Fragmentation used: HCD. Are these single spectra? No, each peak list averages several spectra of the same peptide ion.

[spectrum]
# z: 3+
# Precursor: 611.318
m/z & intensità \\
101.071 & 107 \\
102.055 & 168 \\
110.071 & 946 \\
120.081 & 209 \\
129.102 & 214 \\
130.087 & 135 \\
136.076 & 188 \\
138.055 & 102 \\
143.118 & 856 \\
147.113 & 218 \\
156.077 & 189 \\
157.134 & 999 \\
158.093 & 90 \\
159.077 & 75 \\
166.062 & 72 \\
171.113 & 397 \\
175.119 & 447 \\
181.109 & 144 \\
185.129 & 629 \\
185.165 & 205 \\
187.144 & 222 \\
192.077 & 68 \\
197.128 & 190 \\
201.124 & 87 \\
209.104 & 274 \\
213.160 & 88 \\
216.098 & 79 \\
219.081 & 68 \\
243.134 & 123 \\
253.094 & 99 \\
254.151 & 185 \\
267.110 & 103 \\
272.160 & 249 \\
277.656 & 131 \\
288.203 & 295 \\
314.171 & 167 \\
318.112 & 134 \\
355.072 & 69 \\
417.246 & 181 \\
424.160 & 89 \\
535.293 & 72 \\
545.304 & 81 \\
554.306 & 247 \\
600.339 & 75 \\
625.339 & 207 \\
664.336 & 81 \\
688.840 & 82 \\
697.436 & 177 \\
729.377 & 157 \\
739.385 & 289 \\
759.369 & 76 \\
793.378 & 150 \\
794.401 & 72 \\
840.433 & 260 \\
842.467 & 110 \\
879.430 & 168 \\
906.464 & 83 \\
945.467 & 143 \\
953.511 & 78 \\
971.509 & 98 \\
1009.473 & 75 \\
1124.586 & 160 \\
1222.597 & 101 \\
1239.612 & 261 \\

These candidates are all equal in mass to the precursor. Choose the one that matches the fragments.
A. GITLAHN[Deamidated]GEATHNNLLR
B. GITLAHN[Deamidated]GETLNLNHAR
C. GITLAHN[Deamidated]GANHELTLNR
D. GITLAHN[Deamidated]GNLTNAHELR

The answer is GITLAHN[Deamidated]GNLTNAHELR, option D.

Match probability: 0.95
Annotated peaks:
| m/z | ion |
|---|---|
| 102.055 | immonium E |
| 110.071 | immonium H |
| 143.118 | a2 |
| 157.134 | int LA-CO |
| 158.093 | y1-NH3 |
| 171.113 | b2 |
| 175.119 | y1 |
| 181.109 | int AH-CO |
| 185.129 | int LA |
| 209.104 | int AH |
| 216.098 | int TN |
| 243.134 | int EL |
| 253.094 | int HN[Deamidated] |
| 254.151 | b3-H2O |
| 267.110 | int HE |
| 272.160 | b3 |
| 277.656 | y4++ |
| 288.203 | y2 |
| 417.246 | y3 |
| 424.160 | int HN[Deamidated]GN |
| 554.306 | y4 |
| 625.339 | y5 |
| 688.840 | y12++ |
| 739.385 | y6 |
| 840.433 | y7 |
| 879.430 | b9 |
| 953.511 | y8 |
| 1124.586 | y10 |
| 1239.612 | y11 |